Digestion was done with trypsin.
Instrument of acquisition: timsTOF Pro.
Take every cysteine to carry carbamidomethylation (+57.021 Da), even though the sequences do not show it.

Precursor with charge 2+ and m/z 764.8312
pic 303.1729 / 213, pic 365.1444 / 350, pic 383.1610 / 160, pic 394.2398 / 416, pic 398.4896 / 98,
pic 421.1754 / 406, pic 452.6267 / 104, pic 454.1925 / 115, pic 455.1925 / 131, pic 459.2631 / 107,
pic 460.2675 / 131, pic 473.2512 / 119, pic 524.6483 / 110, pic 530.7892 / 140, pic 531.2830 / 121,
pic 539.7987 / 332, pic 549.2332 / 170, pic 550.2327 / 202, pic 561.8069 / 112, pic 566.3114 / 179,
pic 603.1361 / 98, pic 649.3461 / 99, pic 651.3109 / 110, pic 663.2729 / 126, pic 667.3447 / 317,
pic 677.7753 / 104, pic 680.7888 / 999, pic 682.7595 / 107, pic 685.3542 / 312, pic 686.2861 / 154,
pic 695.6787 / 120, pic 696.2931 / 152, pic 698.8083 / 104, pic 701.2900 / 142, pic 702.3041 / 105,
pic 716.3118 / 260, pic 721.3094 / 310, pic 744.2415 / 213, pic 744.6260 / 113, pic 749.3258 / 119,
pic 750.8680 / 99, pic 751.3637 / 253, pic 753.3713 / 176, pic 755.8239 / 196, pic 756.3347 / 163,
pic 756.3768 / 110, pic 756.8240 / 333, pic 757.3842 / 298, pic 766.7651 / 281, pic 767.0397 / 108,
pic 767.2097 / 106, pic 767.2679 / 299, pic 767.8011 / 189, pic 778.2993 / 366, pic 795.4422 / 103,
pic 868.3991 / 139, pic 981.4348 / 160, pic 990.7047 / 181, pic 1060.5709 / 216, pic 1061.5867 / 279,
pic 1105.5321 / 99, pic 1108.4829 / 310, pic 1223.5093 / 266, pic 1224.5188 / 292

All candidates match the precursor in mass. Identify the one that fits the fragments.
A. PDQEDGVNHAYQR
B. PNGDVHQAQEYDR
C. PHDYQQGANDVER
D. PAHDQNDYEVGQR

It's D: PAHDQNDYEVGQR.

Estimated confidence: 99%
Identified fragments: y2 at 303.1729 | b4 at 421.1754 | y4 at 459.2631 | b5 at 549.2332 | b6 at 663.2729 | b12^2 at 677.7753 | y11^2 at 680.7888 | y12^2 at 716.3118 | y6 at 751.3637 | precursor-H2O^2 at 755.8239 | b7 at 778.2993 | y9 at 1108.4829 | y10 at 1223.5093 | y10 isotope at 1224.5188